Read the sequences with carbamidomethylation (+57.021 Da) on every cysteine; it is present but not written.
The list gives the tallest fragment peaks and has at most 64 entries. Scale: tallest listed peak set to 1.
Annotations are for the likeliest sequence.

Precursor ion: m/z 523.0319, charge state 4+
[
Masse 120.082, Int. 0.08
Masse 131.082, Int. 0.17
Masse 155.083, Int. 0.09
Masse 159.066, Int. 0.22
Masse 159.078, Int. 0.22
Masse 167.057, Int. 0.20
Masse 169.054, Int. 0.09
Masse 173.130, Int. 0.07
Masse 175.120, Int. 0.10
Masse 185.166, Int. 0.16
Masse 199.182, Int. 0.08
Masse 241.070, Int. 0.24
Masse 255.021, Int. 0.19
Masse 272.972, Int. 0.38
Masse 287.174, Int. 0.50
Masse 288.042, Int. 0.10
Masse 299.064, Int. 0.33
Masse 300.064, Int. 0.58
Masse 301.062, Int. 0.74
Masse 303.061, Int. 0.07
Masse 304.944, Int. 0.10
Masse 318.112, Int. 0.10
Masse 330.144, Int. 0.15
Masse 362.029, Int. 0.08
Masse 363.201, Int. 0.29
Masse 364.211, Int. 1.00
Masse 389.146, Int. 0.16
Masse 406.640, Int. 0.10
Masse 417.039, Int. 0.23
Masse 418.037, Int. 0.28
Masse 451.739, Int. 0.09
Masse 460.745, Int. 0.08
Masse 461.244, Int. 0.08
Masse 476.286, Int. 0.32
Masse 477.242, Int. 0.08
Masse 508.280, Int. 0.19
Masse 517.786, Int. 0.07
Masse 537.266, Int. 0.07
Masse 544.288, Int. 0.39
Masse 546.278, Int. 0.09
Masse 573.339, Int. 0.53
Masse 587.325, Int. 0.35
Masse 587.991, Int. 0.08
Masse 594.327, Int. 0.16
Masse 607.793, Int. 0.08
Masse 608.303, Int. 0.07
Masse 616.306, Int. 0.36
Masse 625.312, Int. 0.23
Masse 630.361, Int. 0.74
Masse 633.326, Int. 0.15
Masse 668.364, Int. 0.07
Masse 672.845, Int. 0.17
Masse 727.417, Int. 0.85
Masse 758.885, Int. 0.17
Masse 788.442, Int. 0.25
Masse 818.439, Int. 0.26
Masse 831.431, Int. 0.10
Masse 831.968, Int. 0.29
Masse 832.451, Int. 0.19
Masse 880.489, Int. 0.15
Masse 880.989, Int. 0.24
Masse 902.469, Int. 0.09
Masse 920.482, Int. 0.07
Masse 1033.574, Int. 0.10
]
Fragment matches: 364.211 (y7(2+)); 727.417 (y7); 630.361 (y6); 573.339 (y5); 287.174 (y5(2+)); 616.306 (b14-18(2+)); 587.325 (y18(3+)); 476.286 (y4); 831.968 (y17(2+)); 363.201 (y3); 788.442 (y16(2+)); 880.989 (y18(2+) M+1); 625.312 (b14(2+)); 159.078 (b2); 131.082 (a2); 758.885 (b17(2+)); 672.845 (b15-18(2+)); 880.489 (y18(2+)); 330.144 (b4); 175.120 (y1); 155.083 (int. PG)
Candidates:
* ASGNPSGGAHRGLSIPGPLTSR, probability 99%
Modified residues: none
Calculated monoisotopic mass: 2088.0824 Da
Share of listed intensity explained: 50%
From protein: Uncharacterized protein C16orf46 (C16orf46, Q6P387)
Protein positions: 185-206
Neutral mass: 2088.098 Da

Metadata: Organism(s): Homo sapiens. Digestion was done with trypsin. Dissociation method: HCD.